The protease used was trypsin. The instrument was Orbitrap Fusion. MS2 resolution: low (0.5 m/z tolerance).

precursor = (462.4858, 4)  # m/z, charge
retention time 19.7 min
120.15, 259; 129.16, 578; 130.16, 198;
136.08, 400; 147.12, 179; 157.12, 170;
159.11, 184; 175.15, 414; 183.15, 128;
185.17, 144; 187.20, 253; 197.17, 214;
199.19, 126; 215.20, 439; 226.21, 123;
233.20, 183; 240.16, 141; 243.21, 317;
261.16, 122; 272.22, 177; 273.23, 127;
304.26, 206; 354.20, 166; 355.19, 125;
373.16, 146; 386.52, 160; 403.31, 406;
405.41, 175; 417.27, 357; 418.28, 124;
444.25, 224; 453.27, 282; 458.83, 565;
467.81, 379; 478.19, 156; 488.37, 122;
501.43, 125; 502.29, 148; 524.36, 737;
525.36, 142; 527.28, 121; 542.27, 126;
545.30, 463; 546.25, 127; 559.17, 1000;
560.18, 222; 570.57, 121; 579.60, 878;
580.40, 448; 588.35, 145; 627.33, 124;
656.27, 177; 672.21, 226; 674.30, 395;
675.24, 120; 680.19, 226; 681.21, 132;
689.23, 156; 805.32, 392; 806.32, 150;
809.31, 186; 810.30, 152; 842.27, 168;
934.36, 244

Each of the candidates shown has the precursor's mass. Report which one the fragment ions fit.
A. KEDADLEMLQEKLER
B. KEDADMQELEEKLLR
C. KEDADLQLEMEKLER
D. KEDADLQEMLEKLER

C, that is, KEDADLQLEMEKLER.

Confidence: 0.99
Matched peaks: y1+ 175.15; b3++ 187.20; b3+ 373.16; y6++ 403.31; y3+ 417.27; y3+ isotope 418.28; b4+ 444.25; y7++ 467.81; y8++ 524.36; y4-H2O+ 527.28; y4+ 545.30; y4+ isotope 546.25; b5+ 559.17; b5+ isotope 560.18; y9++ 588.35; y5-H2O+ 656.27; b6+ 672.21; y5+ 674.30; y5+ isotope 675.24; y6+ 805.32; y6+ isotope 806.32; y7+ 934.36